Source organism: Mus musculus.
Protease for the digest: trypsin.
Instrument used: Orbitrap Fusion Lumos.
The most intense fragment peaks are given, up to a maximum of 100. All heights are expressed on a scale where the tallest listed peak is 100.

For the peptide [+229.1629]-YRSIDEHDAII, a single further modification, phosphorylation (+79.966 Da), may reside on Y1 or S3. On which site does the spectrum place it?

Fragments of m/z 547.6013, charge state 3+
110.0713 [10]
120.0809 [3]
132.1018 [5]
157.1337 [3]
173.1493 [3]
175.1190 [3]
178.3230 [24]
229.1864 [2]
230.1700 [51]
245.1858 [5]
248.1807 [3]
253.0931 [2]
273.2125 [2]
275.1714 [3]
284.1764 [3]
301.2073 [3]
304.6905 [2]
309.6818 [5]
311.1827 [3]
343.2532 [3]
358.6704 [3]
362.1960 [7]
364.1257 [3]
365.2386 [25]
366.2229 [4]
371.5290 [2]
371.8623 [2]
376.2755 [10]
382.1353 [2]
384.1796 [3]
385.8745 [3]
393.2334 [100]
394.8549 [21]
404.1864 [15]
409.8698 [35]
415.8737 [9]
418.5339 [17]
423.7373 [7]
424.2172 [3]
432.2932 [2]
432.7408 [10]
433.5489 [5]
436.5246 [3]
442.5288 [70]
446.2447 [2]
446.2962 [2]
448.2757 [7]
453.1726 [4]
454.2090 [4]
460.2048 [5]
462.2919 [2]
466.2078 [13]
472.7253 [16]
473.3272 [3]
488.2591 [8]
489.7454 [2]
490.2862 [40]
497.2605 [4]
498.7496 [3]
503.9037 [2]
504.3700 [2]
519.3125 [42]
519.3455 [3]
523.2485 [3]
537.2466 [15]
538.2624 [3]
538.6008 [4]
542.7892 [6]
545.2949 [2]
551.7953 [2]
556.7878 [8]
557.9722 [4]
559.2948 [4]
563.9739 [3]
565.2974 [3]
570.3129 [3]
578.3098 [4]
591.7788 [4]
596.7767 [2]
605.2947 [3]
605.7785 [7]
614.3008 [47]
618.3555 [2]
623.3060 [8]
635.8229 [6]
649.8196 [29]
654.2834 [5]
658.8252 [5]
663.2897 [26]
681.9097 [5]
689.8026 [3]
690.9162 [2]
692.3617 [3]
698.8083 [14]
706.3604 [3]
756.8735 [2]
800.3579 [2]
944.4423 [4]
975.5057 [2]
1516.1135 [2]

The modification must be on S3, not on Y1, to fit b2++ at 275.1714 and b1 at 393.2334. The site turns out to be S3: [+229.1629]-YRS[+79.9663]IDEHDAII.

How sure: high
Fragment annotation:
110.0713 → Imm-H
132.1018 → y1
230.1700 → intact tag
245.1858 → y2
275.1714 → b2++
309.6818 → b3-H3PO4++
358.6704 → b3++
364.1257 → internal DEH-H2O
365.2386 → a1
366.2229 → b4-H3PO4++
382.1353 → internal DEH
393.2334 → b1
423.7373 → b5-H3PO4++
453.1726 → internal EHDA
472.7253 → b5++
488.2591 → b6-H3PO4++
537.2466 → b6++
556.7878 → b7-H3PO4++
596.7767 → b7-H2O++
605.7785 → b7++
614.3008 → b8-H3PO4++
618.3555 → b3-H3PO4
649.8196 → b9-H3PO4++
654.2834 → b8-H2O++
663.2897 → b8++
689.8026 → b9-H2O++
698.8083 → b9++
706.3604 → b10-H3PO4++
944.4423 → b5
975.5057 → b6-H3PO4